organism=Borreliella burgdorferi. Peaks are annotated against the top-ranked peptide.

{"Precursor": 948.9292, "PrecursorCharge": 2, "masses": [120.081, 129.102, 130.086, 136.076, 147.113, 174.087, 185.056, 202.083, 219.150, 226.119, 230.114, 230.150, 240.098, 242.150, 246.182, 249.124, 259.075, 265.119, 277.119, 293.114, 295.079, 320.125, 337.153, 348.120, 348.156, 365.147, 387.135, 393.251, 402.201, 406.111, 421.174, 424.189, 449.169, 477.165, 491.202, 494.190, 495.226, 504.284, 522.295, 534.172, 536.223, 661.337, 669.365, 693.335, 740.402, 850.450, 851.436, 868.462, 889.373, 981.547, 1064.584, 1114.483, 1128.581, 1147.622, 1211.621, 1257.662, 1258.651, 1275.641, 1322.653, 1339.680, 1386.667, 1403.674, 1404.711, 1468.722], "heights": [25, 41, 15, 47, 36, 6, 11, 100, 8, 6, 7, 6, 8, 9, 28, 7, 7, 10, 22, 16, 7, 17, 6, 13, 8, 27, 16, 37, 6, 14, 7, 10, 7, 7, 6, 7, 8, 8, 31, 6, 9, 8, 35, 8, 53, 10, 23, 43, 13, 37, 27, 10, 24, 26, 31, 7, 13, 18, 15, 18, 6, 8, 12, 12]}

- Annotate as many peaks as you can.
    147.113 y1
  246.182 y2
  393.251 y3
  522.295 y4
  669.365 y5
  740.402 y6
  868.462 y7
  981.547 y8
  1128.581 y9
  1403.674 y11
  202.083 b2
  365.147 b3
  494.190 b4
  129.102 y1-H2O
  130.086 y1-NH3
  504.284 y4-H2O
  850.450 y7-H2O
  851.436 y7-NH3
  1064.584 y9-CH4SO
  1211.621 y10-CH4SO
  1339.680 y11-CH4SO
  693.335 y11-H2O^2
  1468.722 y12-CH4SO
  185.056 b2-NH3
  348.120 b3-NH3
  477.165 b4-NH3
  174.087 a2
  337.153 a3
  242.150 internal IQ
  249.124 internal FE-CO
  265.119 internal YE-CO
  277.119 internal FE
  293.114 internal YE
  295.079 internal M[+15.9949]M[+15.9949]
  348.156 internal AFE
  421.174 internal YEQ
  424.189 internal FEF
  495.226 internal AFEF
  536.223 internal QM[+15.9949]M[+15.9949]I
  120.081 F immonium
  136.076 Y immonium

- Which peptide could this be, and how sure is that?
  SNYEQM[+15.9949]M[+15.9949]IQAFEFVK
Match confidence: secure, 99%
Not ruled out: -

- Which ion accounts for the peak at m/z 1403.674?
  The signal at m/z 1403.674 corresponds to y11, namely the last 11 residues (QMMIQAFEFVK), charge 1+.

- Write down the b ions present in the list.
  b2, b3 and b4.

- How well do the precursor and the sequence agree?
  The error is +0.3 ppm relative to the theoretical m/z of 948.9290.